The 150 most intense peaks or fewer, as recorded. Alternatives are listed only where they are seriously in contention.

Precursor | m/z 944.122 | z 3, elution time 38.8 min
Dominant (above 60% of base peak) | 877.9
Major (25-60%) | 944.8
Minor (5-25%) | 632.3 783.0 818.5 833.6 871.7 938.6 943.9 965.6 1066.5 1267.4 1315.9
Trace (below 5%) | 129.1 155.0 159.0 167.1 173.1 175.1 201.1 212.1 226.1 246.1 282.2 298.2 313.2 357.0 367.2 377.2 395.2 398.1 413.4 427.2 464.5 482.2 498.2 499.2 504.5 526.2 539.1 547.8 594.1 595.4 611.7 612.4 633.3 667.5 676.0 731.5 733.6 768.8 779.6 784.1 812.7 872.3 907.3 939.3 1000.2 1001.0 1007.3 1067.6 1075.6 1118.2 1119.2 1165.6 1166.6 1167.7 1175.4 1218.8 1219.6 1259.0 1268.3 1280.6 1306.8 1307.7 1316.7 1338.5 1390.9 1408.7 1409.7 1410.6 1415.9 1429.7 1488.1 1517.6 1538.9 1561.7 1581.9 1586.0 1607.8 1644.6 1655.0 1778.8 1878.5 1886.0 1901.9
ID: AEPPSLSGESHDSKQDVTFSVPSSSVR 0.99
Modifications: none
Monoisotopic mass: 2829.3417 Da
Cleavages seen: 12 of 26
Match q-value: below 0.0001
Neutral mass: 2829.344 Da
Labelled peaks: 632.3 is y6+; 731.5 is y7+; 818.5 is y8+; 965.6 is y9+; 1066.5 is y10+; 1165.6 is y11+; 1280.6 is y12+; 812.7 is y15++; 938.6 is y17++; 1218.8 is y23++; 1267.4 is y24++; 1315.9 is y25++; 877.9 is y25+++; 201.1 is b2+; 833.6 is b16++; 1007.3 is b19++; 173.1 is a2+; 633.3 is y6+ 13C; 1067.6 is y10+ 13C; 1166.6 is y11+ 13C

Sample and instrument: This sample is of Mus musculus origin. Recorded for this sample: strain: TX1072 female embryonic stem cell line or derived clone; material: embryonic stem cell nuclear extract; extract: anti-FLAG immunoprecipitation, on-bead digest. The digest was prepared with trypsin. Peptides were fragmented with HCD and the spectra were recorded on Orbitrap Fusion. MS2 resolution: low (0.5 m/z tolerance).